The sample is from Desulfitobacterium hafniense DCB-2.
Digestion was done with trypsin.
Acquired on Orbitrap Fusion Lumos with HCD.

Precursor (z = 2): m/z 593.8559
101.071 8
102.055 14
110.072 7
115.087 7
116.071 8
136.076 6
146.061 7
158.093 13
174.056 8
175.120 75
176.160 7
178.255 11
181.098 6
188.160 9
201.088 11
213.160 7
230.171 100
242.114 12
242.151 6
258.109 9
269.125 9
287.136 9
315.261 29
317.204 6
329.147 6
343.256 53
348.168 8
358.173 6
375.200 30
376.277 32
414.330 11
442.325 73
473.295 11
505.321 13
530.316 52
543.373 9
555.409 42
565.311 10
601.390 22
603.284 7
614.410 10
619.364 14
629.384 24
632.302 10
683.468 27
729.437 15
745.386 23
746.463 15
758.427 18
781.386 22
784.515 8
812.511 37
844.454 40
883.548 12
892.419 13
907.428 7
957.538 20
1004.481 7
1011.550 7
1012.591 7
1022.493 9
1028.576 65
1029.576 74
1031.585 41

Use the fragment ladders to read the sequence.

The precursor has m/z 593.8559 and charge 2+, which gives a neutral mass of 1185.697 Da.

The y-ion series, read from the C-terminus, with a start of 19.018 (water plus a proton):
y1 175.120: +156.102 = R
y3 375.200: +200.080 = a gap consistent with A + E
y? 745.386: +370.186 = a gap that this step does not resolve
y? 844.454: +99.068 = V
Gap from the last y ion to MH+: 342.25 = L/I with the terminal +229.16

The b series goes from the N-terminus, and its starting value is a proton (1.007):
b1 343.256: +342.249 = L/I with the terminal +229.16
b2 442.325: +99.069 = V
b? 812.511: +370.186 = a gap that this step does not resolve
b? 883.548: +71.037 = A
b? 1012.591: +129.043 = E
Subtracting water and the last b ion from MH+: 156.10 = R

Reading, N- to C-terminus: [TMT6plex]-LV<gap 370.186>AER (unresolved stretches are given as masses). Any L could be I.

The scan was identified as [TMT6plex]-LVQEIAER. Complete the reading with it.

- QEI: calculated 370.185, observed 370.186
The whole peptide comes to 1185.692 Da, against 1185.697 measured.

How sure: very likely
Annotated peaks: 101.071 [Imm-Q], 102.055 [Imm-E], 158.093 [y1-17], 175.120 [y1], 230.171 [whole tag], 287.136 [y2-17], 315.261 [a1], 343.256 [b1], 358.173 [y3-17], 375.200 [y3], 414.330 [a2], 442.325 [b2], 745.386 [y6], 784.515 [a5], 812.511 [b5], 844.454 [y7], 883.548 [b6], 1012.591 [b7]